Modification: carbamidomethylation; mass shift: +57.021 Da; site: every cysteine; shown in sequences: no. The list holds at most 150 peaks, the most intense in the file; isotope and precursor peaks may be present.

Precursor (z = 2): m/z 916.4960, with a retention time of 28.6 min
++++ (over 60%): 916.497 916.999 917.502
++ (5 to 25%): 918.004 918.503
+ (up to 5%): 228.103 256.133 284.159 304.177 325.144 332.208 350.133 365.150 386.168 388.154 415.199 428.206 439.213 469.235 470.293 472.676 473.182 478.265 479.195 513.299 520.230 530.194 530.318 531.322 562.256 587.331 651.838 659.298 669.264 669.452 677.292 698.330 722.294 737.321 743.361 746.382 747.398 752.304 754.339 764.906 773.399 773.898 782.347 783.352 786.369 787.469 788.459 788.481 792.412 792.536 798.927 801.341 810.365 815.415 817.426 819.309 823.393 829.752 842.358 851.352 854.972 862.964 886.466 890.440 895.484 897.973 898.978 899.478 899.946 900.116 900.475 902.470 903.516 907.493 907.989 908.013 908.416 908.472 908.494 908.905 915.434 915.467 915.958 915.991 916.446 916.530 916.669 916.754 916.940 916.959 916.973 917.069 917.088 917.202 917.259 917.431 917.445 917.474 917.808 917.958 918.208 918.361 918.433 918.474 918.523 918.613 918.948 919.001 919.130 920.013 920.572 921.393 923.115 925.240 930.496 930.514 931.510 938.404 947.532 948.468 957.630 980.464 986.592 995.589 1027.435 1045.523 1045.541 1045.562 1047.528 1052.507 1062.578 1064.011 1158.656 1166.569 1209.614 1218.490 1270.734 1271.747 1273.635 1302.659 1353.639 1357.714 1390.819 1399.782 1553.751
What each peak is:
304.177: b2
513.299: y4-NH3
562.256: b4
651.838: b11++
746.382: b6
764.906: y13++
787.469: y6
817.426: b7
907.493: p-H2O++
907.989: p-NH3++
916.497: p++
930.496: b8
1045.523: b9
1270.734: y11
1271.747: y11 isotope
1302.659: b11
1399.782: y12
Top candidate: FREELAALDKEIEIR
Assignment confidence: confident
Modifications: none
Mass error: -3.6 ppm
Explained intensity: 28%
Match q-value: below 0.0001
Protein match: Polyunsaturated fatty acid lipoxygenase ALOX15 (Alox15, P39654)
Protein positions: 627-641
Organism: Mus musculus
Observed mass: 1830.977 Da
Order taken from the database: F1-R2, L5-A6, K10-E11, I12-R15

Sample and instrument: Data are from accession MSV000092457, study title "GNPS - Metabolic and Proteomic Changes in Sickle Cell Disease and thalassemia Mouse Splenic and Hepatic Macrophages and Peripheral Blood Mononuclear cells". The sample was sourced from Mus musculus. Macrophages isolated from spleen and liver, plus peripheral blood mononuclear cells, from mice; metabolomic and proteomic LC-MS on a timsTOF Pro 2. Sample details: material: spleen macrophages; health: beta-thalassemia; genotype: Hbbth3/+ (heterozygous beta1/beta2 globin deletion). Digestion enzyme: trypsin. Spectra from timsTOF Pro 2.